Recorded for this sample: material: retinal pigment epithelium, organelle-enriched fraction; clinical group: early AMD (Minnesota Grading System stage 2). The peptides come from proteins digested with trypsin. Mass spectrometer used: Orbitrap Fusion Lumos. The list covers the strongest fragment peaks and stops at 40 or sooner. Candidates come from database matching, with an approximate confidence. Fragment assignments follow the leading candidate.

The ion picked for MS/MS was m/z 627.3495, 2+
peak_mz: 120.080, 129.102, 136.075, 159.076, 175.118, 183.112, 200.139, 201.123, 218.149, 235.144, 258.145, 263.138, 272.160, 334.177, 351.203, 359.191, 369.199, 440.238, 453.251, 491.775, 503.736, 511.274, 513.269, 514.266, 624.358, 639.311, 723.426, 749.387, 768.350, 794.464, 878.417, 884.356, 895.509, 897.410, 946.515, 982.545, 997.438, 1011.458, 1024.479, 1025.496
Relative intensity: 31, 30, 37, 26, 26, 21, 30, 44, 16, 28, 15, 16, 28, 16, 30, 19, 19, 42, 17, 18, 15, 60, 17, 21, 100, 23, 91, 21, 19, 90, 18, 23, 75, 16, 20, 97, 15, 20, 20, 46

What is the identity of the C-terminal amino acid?
Arginine, i.e. R.

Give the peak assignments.
175.118: y1 | 369.199: y3 | 440.238: y4 | 511.274: y5 | 624.358: y6 | 723.426: y7 | 794.464: y8 | 895.509: y9 | 982.545: y10 | 491.775: y10^2 | 159.076: b2 | 272.160: b3 | 359.191: b4 | 513.269: b6-18 | 183.112: internal LS-18 | 201.123: internal LS | 258.145: internal GLS

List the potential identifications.
TGLSTAVLAAHGR
Chance of being right: 99%